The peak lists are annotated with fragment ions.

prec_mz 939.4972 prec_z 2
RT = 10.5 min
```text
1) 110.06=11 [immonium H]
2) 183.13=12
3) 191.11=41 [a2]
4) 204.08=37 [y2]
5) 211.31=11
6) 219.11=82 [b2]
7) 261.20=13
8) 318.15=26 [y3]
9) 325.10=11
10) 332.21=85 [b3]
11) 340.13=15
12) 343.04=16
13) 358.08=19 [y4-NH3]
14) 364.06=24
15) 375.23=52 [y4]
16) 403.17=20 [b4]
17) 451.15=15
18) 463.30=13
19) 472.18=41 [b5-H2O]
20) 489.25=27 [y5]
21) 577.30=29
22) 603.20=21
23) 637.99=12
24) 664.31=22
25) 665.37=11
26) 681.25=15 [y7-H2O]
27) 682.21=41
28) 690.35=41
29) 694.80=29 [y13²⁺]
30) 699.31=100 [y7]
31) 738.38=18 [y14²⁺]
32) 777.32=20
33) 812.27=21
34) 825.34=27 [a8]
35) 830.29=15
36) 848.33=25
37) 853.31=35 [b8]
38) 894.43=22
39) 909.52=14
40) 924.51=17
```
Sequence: AFLASPEHVNLPINGNGK - almost certain
Mods: none | Chemical formula: C84H132N24O25 | Theoretical neutral mass: 1876.9795 Da | Bonds covered: 10 of 17 | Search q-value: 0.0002 | Observed mass: 1876.980 Da | Residues whose order the peaks leave open: A1-F2, P6-H8, V9-L11, P12-I13, G17-K18

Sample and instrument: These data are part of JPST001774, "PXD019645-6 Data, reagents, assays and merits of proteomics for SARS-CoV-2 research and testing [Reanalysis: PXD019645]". Proteins were subjected to digestion with trypsin. Mass spectrometer: Orbitrap Fusion Lumos. Fragment tolerance: 0.5 m/z.